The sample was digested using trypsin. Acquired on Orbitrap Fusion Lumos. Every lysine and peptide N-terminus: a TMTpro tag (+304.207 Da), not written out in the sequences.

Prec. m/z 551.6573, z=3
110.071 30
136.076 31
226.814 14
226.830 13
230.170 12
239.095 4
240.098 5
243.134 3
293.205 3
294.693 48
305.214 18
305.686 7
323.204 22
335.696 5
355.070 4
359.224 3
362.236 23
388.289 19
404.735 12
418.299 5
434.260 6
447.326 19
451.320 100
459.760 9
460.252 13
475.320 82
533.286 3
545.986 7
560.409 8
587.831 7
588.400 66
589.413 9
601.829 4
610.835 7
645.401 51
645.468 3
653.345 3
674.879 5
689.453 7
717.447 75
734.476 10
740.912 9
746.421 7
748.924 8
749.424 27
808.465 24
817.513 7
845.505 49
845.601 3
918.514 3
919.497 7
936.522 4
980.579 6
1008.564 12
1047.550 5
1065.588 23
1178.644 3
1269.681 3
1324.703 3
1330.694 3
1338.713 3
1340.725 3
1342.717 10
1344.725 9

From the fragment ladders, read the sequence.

A neutral mass of 1651.950 Da follows from the precursor at m/z 551.6573 with charge 3+.

Take water plus a proton (19.018) as the start and read the y series from the C-terminus:
y1 451.320: +432.302 = K(+304.21)
y3 645.401: +194.081 = a gap that could be G + H
y4 808.465: +163.064 = Y
y5 936.522: +128.057 = Q
y7 1178.644: +242.122 = a gap that could be E + L/I
Remainder from the last y ion to MH+: 474.31 = a gap that could be A + V, or G + L/I, after taking off the terminal +304.21

b ladder (N-terminus first), start = proton (1.007):
b1 362.236: +361.229 = G with the terminal +304.21
b2 475.320: +113.084 = L/I
b3 588.400: +113.080 = L/I
b4 717.447: +129.047 = E
b5 845.505: +128.058 = Q
b6 1008.564: +163.059 = Y
b7 1065.588: +57.024 = G
The last b ion falls 569.36 short of MH+ minus water, which corresponds to a gap that could be H + K(+304.21)

Between the cleavages of b 1065.588 and y 451.320, by the precursor mass: 137.06 = H

Matched peptide: GILEQYGHK. Calculated mass: 1651.954 Da. Telling L from I takes more than these masses.

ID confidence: confident, 99%
What each peak is:
mz,ion
451.320,y1
475.320,b2
717.447,b4
588.400,b3
645.401,y3
845.505,b5
294.693,y2(2+)
136.076,imm(Y)
110.071,imm(H)
808.465,y4
1065.588,b7
362.236,b1
323.204,y3(2+)
447.326,a2
305.214,cleaved tag
460.252,y5-NH3(2+)
404.735,y4(2+)
1008.564,b6
560.409,a3
689.453,a4
817.513,a5
545.986,prec-NH3(3+)
919.497,y5-NH3
980.579,a6
1047.550,y6-H2O
936.522,y5
601.829,b8(2+)
533.286,y6(2+)
243.134,int. LE
1178.644,y7